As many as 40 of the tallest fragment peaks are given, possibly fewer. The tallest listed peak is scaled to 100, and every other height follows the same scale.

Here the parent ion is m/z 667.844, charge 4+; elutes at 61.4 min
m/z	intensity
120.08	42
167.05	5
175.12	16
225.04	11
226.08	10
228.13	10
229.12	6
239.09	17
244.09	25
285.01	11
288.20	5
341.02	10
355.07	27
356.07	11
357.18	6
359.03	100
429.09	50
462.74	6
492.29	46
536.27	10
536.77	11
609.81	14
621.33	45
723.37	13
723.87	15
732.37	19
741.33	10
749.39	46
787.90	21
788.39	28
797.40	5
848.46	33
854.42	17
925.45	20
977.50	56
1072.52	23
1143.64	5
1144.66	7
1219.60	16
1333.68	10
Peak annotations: y8 = 977.50 | y6 = 749.39 | y4 = 492.29 | y5 = 621.33 | imm(F) = 120.08 | y7 = 848.46 | b13-NH3++ = 788.39 | int NE = 244.09 | b9-NH3 = 1072.52 | b13-H2O++ = 787.90 | b8-NH3 = 925.45 | b12++ = 732.37 | b7-NH3 = 854.42 | y1 = 175.12 | b10-NH3 = 1219.60 | b12-NH3++ = 723.87 | b10-H2O++ = 609.81 | b12-H2O++ = 723.37 | b9-H2O++ isotope = 536.77 | int NE-H2O = 226.08 | int LN = 228.13 | b9-H2O++ = 536.27 | b6-NH3 = 741.33 | int LNE = 357.18 | int EV = 229.12 | b8-H2O++ = 462.74 | y2 = 288.20
Proposed peptide: QPFTHFLAFFLNEVEVQEGFLR (90%)
Chemical formula: C128H182N30O33
Calculated monoisotopic mass: 2667.3486 Da
Matched intensity: 68%
Cleavages seen: 8 of 21
Species: Homo sapiens
Observed mass: 2667.347 Da
Order not shown by the fragments: Q1-N12, E13-V14, G19-F20

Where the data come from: Sample source (organism): Homo sapiens. enzyme=trypsin. Note that fragmentation was by HCD.